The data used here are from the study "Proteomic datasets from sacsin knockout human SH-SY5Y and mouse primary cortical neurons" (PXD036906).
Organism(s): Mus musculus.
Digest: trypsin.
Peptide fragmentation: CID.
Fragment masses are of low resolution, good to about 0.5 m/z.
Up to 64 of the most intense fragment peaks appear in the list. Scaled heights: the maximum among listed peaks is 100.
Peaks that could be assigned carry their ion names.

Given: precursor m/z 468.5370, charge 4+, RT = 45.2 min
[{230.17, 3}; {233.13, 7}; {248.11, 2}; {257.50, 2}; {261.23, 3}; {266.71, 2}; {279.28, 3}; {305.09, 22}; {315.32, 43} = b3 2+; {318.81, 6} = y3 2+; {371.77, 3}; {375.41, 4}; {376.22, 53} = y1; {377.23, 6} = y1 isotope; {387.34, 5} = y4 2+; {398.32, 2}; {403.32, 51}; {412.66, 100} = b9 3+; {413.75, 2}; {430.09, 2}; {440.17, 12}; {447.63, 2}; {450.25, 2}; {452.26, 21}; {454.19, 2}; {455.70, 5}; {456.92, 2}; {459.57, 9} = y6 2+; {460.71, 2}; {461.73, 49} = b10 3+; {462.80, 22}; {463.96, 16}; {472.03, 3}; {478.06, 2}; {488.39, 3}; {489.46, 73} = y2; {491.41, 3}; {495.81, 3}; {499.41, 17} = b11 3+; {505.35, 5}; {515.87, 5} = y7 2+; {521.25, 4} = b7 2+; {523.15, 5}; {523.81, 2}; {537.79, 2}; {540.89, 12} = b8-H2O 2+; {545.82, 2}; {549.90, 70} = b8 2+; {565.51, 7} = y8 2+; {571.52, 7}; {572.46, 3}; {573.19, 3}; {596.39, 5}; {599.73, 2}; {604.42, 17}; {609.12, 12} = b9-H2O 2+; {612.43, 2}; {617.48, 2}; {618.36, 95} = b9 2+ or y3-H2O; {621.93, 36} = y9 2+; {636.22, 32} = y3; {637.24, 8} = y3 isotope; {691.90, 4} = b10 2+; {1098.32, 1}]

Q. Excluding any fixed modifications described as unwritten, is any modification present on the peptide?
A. Yes. The peptide carries the following: a TMT 6/10/11-plex tag on the N-terminus and a TMT 6/10/11-plex tag on K12.

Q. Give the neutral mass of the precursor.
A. M = (m/z − 1.00728) × 4 = 1870.119 Da.

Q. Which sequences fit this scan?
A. (tmt)-RQDIVLSGHFIK(tmt)
P(correct): 99%

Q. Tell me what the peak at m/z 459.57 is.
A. mz=459.57; ion=y6 2+; description=the last 6 residues (SGHFIK), charge 2+

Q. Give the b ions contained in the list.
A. b3, b7, b8, b9, b10 and b11.

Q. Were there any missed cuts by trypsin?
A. 1, located after R1.

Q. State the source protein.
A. Kinesin-like protein KIF1A (Kif1a, P33173), residues 526 to 537.